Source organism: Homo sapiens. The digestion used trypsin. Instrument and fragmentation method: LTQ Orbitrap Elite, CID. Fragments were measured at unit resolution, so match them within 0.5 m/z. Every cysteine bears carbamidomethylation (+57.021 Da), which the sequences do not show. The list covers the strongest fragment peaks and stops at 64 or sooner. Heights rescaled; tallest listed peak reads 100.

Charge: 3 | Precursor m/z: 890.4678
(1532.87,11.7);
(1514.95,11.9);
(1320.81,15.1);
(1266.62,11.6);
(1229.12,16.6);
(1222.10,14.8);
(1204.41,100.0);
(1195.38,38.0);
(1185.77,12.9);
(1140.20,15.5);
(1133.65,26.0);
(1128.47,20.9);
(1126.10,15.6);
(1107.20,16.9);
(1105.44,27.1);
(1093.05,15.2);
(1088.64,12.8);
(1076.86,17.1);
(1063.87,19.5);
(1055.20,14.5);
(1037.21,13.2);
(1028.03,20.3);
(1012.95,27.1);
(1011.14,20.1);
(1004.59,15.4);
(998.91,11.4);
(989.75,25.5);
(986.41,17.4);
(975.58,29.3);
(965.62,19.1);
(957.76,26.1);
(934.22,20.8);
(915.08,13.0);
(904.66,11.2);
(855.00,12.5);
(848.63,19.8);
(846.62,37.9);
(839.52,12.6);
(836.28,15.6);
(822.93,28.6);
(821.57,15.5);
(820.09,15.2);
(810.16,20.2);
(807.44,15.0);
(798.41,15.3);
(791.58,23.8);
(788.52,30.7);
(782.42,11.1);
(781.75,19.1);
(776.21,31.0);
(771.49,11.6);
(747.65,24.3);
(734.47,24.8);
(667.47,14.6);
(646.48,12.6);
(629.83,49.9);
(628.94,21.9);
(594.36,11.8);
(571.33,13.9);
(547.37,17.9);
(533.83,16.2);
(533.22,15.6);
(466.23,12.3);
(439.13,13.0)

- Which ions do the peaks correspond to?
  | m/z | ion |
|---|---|
| 533.22 | y4 |
| 628.94 | b11^2+ |
| 646.48 | y5 |
| 747.65 | y6 |
| 771.49 | y13^2+ |
| 781.75 | y20^3+ |
| 791.58 | b14^2+ |
| 846.62 | y7 |
| 975.58 | y8 |
| 1012.95 | b18^2+ or y17^2+ |
| 1063.87 | y18^2+ |
| 1088.64 | y9 |
| 1107.20 | y19^2+ |
| 1126.10 | b20^2+ |
| 1128.47 | b10 |
| 1195.38 | b21-H2O^2+ |
| 1204.41 | b21^2+ |
| 1222.10 | y21^2+ |

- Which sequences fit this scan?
  EPTESTQQLNKPEVLEVTLNRPF
Estimated confidence: 0.99

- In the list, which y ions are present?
  y4, y5, y6, y7, y8, y9, y13, y18, y19, y20 and y21.